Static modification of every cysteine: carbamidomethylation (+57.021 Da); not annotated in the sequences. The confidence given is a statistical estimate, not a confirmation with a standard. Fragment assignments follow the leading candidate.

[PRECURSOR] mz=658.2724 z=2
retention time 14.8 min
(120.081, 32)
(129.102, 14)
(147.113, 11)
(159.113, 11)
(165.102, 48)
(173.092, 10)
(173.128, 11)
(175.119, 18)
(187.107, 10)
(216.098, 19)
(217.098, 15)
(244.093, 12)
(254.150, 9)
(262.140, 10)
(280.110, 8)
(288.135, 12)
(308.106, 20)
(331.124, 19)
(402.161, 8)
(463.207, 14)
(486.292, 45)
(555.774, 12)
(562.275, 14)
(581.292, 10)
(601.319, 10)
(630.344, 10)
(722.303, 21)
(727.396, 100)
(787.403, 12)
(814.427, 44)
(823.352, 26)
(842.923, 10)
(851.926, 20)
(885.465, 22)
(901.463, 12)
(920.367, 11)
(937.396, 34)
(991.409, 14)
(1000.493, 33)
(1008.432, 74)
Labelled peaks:
y8 1008.432
y7 937.396
immonium F 120.081
y6 823.352
y5 722.303
b2 308.106
y1 175.119
y3 463.207
y4 562.275
y8-NH3 991.409
y7-NH3 920.367
a2 280.110
Peptide matches:
#1 FCANTCVQCR (99%)
Modified residues: only the fixed ones
Chemical formula: C51H82N18O17S3
Calculated monoisotopic mass: 1314.5267 Da
Matched intensity: 34%
Protein: Four and a half LIM domains protein 1 (FHL1, A0AAA9TLW1)
Protein positions: 51-60
Organism: Bos taurus
Neutral mass: 1314.530 Da
Stretches of unproven order: F1-C2, Q8-C9

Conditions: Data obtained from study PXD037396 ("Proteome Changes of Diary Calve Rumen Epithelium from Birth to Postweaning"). Organism(s): Bos taurus. Sample conditions: strain: Holstein; material: rumen epithelium. Digested with trypsin. The instrument was Q Exactive HF, and the fragmentation method was HCD.